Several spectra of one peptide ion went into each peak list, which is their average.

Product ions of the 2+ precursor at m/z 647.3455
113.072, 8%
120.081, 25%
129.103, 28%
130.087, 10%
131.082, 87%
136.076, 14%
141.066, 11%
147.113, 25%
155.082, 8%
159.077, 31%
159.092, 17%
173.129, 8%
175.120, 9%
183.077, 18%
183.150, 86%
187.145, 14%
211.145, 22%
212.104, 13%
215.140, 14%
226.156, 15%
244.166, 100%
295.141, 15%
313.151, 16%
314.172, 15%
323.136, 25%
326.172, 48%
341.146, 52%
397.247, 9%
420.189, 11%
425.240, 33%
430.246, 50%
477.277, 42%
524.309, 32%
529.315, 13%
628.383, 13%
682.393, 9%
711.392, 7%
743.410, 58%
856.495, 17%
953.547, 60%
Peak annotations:
y1 +K 147.113
y2 +P 244.166
y3 +W 430.246
y4 +V 529.315
y5 +V 628.383
y6 +D 743.410
y7 +I 856.495
y8 +P 953.547
y8++ 477.277
b2 +Q[Gln->pyro-Glu]A 183.077
b4 +GT 341.146
y1-H2O 129.103
y1-NH3 130.087
y2-H2O 226.156
b4-H2O 323.136
b5-H2O 420.189
a2 155.082
a3 212.104
a4 313.151
int. GT-CO 131.082
int. GT-H2O 141.066
int. GT 159.077
int. PI-CO 183.150
int. PI 211.145
int. DVV 314.172
int. PID 326.172
int. PIDV 425.240
int. PIDVV 524.309
imm(W) 159.092
First choice: Q[Gln->pyro-Glu]AGTPIDVVWPK - 99%
Modifications: cyclisation to pyroglutamate on Q1
Chemical formula: C61H92N14O17
Calculated mass: 1292.6765 Da
Cleavages seen: 9 of 11

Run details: The sample was prepared from Escherichia coli. The spectra were recorded with HCD fragmentation.